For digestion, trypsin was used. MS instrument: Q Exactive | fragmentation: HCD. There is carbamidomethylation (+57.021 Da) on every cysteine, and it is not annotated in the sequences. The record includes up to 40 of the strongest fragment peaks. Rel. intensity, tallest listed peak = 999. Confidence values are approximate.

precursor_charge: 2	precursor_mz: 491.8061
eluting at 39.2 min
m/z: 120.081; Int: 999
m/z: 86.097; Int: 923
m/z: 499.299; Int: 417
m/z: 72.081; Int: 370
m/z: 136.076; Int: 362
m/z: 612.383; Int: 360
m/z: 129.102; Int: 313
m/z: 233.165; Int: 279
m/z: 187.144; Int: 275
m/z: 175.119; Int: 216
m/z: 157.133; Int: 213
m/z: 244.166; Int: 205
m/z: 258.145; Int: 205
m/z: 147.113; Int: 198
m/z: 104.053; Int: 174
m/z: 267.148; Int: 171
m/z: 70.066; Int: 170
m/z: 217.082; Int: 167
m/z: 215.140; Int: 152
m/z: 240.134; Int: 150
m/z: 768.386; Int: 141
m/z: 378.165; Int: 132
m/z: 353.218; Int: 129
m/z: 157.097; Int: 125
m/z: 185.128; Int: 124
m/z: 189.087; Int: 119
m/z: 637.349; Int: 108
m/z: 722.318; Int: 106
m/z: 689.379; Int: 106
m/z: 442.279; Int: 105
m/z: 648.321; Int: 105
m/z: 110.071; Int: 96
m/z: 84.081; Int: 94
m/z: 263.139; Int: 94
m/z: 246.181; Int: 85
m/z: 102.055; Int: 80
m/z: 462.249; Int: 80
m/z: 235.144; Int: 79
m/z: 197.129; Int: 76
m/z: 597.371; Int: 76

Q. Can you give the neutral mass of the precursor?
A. (m/z − 1.00728) × 2 = 981.598 Da.

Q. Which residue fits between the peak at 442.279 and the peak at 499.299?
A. The spacing comes out at 57.020. That corresponds to glycine (G), residue mass 57.021.

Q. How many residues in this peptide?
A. Length: 10 residues.

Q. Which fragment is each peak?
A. 70.066 immonium P, 72.081 immonium V, 86.097 immonium L/I, 129.102 a2, 157.097 b2, 175.119 y1, 187.144 int TI-CO, 197.129 int TI-H2O, 215.140 int TI, 240.134 b3-H2O, 258.145 b3, 353.218 b4-H2O, 442.279 y4, 499.299 y5, 612.383 y6

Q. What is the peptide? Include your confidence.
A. GVTILGPGLR (prob. 99%)

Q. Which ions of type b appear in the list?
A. b2 and b3.

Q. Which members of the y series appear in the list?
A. y1, y4, y5 and y6.

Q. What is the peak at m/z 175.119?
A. At m/z 175.119 the ion is y1, which denotes the last residue (R), charge 1+.